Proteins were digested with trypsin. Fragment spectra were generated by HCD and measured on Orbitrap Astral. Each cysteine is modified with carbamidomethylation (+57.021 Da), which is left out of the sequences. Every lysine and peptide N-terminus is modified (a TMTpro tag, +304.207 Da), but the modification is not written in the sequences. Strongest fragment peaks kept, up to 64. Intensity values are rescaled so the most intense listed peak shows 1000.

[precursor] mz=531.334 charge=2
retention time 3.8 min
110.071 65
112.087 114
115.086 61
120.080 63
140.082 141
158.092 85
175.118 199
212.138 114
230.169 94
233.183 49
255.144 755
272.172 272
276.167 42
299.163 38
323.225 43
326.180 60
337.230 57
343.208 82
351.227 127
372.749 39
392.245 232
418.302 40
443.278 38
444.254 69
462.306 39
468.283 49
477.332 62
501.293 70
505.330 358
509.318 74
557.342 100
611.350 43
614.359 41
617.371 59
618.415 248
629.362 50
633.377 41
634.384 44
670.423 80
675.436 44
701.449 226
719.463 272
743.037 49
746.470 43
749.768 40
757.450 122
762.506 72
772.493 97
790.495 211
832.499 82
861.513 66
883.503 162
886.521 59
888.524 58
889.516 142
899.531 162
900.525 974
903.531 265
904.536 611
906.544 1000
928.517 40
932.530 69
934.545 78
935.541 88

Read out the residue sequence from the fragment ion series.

Precursor neutral mass is 1060.653 Da (m/z 531.334, charge state 2+).

y ions read from the C-terminal end; the starting point is water plus a proton (19.018):
y1 175.118: +156.100 = R
y2 272.172: +97.054 = P
y3 343.208: +71.036 = A
y4 444.254: +101.046 = T
y5 557.342: +113.088 = L/I
y6 670.423: +113.081 = L/I
End of the y ladder to MH+: 391.24 = S with the terminal +304.21

b series, read from the N-terminus, beginning at a proton (1.007):
b1 392.245: +391.238 = S with the terminal +304.21
b2 505.330: +113.085 = L/I
b3 618.415: +113.085 = L/I
b4 719.463: +101.048 = T
b5 790.495: +71.032 = A
From the end of the b ladder to the whole peptide (MH+, less water): 253.16 = a gap consistent with P + R

SLLTAPR is the matched peptide, and its calculated mass is 1060.657 Da. Caveat: nothing in these steps tells L from I.

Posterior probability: 90%
Not ruled out: SLITAPR (confidence 10%)
Assignments (first sequence): 112.087 [Imm-R-NH3] | 158.092 [y1-NH3] | 175.118 [y1] | 255.144 [y2-NH3] | 272.172 [y2] | 326.180 [y3-NH3] | 343.208 [y3] | 392.245 [b1] | 444.254 [y4] | 477.332 [a2] | 505.330 [b2] | 557.342 [y5] | 618.415 [b3] | 670.423 [y6] | 701.449 [b4-H2O] | 719.463 [b4] | 762.506 [a5] | 772.493 [b5-H2O] | 790.495 [b5]